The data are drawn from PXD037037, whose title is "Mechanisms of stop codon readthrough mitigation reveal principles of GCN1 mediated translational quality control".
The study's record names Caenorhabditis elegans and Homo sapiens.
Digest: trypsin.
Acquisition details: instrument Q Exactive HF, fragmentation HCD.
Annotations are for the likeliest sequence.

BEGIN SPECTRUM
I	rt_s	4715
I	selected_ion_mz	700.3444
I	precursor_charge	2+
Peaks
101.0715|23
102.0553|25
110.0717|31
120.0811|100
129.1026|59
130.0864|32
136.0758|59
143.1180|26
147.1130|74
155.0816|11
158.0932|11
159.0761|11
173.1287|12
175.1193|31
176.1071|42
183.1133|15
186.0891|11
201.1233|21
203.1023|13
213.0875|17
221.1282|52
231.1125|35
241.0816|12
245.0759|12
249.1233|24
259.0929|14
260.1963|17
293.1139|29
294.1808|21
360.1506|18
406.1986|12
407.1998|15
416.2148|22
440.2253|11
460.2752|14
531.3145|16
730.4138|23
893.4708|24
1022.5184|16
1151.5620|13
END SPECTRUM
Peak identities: 147.1130: y1, 260.1963: y2, 460.2752: y4, 531.3145: y5, 730.4138: y7, 893.4708: y8, 1022.5184: y9, 1151.5620: y10, 249.1233: b2, 129.1026: y1-H2O, 130.0864: y1-NH3, 231.1125: b2-H2O, 360.1506: b3-H2O, 221.1282: a2, 241.0816: internal EE-H2O, 259.0929: internal EE, 293.1139: internal EY, 101.0715: imm Q, 102.0553: imm E, 120.0811: imm F, 136.0758: imm Y
Peptide: FTEEYAQAAEIK 0.99
PTMs: none; Molecular formula: C63H94N14O22; Precursor mass error: +5.4 ppm; Intensity explained: 66%; Protein's organism: Caenorhabditis elegans